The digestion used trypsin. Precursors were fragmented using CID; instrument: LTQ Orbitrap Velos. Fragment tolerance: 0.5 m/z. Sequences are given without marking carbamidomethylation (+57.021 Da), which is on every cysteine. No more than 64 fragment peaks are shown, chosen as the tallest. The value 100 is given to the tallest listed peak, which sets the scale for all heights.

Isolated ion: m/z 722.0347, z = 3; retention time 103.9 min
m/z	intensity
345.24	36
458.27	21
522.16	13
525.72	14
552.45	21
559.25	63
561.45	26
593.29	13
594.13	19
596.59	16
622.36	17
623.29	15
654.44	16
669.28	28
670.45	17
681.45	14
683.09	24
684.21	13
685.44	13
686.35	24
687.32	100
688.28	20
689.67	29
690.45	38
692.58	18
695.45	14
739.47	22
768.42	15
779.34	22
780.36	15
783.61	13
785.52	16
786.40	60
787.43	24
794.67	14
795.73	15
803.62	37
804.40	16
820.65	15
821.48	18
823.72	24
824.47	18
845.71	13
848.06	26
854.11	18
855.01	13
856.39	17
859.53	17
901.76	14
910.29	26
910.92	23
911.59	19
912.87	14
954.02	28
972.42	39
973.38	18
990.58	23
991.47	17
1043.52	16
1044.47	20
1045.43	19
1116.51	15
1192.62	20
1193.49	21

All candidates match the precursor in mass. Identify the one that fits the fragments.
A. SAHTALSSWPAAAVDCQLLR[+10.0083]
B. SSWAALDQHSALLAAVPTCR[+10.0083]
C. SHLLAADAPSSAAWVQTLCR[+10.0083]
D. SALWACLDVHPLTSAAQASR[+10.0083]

Select C (SHLLAADAPSSAAWVQTLCR[+10.0083]). Match counts for b and y ions: 1 for A, 5 for B, 21 for C and 6 for D.

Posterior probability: 99%
Annotated peaks: y2 (345.24), y3 (458.27), y4 (559.25), y5 (687.32), y6 (786.40), y7 (972.42), y8 (1043.52), b6 (593.29), b8 (779.34), b11²⁺ (525.72), b12²⁺ (561.45), b13 (1192.62), b15²⁺ (739.47), b16²⁺ (803.62), b17²⁺ (854.11), b18²⁺ (910.92), b19²⁺ (990.58), y5-H2O (669.28), y6-H2O (768.42), y5 M+1 (688.28), y6 M+1 (787.43), y7 M+1 (973.38)